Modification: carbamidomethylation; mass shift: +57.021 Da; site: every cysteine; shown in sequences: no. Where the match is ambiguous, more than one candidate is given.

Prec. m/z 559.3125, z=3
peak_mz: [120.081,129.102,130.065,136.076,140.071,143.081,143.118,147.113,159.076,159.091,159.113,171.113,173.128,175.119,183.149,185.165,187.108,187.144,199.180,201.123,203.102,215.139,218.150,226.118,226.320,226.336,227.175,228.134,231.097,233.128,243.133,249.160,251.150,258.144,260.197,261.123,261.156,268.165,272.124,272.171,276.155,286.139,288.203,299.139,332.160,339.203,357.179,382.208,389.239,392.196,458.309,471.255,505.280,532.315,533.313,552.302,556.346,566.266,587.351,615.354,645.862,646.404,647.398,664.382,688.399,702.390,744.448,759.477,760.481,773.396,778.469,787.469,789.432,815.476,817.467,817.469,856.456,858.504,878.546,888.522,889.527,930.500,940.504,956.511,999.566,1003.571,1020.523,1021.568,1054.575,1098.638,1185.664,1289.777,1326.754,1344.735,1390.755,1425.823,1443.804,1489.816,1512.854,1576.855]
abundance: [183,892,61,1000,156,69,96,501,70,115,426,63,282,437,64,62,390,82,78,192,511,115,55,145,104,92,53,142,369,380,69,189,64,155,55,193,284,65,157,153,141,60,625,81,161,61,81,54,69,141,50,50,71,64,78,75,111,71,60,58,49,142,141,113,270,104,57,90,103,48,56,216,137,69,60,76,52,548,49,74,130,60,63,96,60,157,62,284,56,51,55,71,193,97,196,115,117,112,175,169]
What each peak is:
ion	m/z
y1 +K	147.11
y2 +N	261.16
y3 +M	392.20
y4 +L	505.28
y9	1020.52
y12 +TIR	1390.76
y13 +V	1489.82
y14 +S	1576.86
b2 +VS	187.11
y1-H2O	129.10
y6-NH3	702.39
y12-CH4SO	1326.75
y13-CH4SO	1425.82
y14-CH4SO	1512.85
b3-H2O	268.17
a2	159.11
Leading candidate: VSVTIRPGM[+15.9949]TLLMNK (prob. 99%)
Modifications: oxidation on M9
Formula: C72H130N20O21S2
Calculated monoisotopic mass: 1674.9161 Da
Mass error: -0.2 ppm
Bonds covered: 8 of 14
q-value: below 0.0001
Neutral mass: 1674.916 Da
Residues whose order the peaks leave open: T4-R6, P7-L11

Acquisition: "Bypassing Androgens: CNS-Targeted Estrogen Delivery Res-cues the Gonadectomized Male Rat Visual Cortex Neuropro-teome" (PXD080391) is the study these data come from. The sample was obtained from Rattus norvegicus. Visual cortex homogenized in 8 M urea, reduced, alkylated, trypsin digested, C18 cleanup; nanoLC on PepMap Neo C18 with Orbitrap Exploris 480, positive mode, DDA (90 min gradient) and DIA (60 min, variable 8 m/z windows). Experimental condition: strain: Brown Norway; material: visual cortex; treatment: orchiectomy. enzyme=trypsin. Source instrument: Orbitrap Exploris 480.